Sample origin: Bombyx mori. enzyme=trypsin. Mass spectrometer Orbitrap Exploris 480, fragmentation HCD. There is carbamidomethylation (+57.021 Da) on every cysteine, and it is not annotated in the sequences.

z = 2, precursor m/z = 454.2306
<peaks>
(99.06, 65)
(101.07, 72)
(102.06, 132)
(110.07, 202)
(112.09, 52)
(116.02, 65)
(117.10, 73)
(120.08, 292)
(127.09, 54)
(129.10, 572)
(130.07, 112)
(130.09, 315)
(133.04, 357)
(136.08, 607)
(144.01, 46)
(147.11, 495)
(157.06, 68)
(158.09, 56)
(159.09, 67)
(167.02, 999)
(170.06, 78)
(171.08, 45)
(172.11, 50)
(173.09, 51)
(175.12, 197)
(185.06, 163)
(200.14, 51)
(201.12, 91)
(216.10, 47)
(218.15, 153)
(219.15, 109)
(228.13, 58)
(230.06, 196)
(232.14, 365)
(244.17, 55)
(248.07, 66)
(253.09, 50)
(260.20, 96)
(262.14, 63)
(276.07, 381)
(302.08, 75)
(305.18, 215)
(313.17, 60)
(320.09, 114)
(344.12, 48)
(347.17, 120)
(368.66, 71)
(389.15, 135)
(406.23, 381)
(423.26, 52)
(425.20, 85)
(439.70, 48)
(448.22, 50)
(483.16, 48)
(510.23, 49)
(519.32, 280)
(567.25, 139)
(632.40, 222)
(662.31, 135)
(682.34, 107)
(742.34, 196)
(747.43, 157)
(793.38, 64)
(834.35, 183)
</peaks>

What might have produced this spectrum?
1) CDLLTSAK (near certain, 99%)

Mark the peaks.
129.10 is y1-H2O | 130.09 is y1-NH3 | 133.04 is a1 | 147.11 is y1 | 200.14 is y2-H2O | 201.12 is y2-NH3 | 218.15 is y2 | 248.07 is a2 | 276.07 is b2 | 305.18 is y3 | 389.15 is b3 | 406.23 is y4 | 519.32 is y5 | 632.40 is y6 | 747.43 is y7

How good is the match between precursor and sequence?
Theoretical m/z 454.2313; mass error -1.6 ppm.